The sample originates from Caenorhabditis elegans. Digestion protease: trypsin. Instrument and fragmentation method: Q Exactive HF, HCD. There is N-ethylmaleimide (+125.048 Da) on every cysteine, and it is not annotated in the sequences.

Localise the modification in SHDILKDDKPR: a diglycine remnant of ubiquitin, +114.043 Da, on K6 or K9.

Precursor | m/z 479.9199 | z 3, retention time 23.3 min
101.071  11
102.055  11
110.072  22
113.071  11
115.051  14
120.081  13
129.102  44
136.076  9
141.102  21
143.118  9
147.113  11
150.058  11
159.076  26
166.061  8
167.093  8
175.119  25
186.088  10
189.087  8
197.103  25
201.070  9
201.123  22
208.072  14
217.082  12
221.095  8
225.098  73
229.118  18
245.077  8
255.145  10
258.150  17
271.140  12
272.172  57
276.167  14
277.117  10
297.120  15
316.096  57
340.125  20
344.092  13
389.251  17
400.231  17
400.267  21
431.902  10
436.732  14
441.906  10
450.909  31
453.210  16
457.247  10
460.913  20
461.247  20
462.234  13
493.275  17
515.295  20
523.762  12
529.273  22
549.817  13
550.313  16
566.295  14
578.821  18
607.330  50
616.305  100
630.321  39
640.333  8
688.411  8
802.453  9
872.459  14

A modification at K6 accounts for y3 at 400.267, y4 at 515.295 and y5 at 630.321, whereas one at K9 does not. So it is K6: SHDILK(+114.04)DDKPR.

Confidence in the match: 99%
Ion assignments: {"y1": 175.12, "y2": 272.17, "y3": 400.27, "y4": 515.30, "y4^2": 258.15, "y5": 630.32, "y6": 872.46, "y6^2": 436.73, "y7^2": 493.28, "y8^2": 549.82, "y9^2": 607.33, "y10^3": 450.91, "b2": 225.10, "b3": 340.13, "b4": 453.21, "b5": 566.30, "b7^2": 462.23, "y2-NH3": 255.15, "a2": 197.10, "imm(H)": 110.07}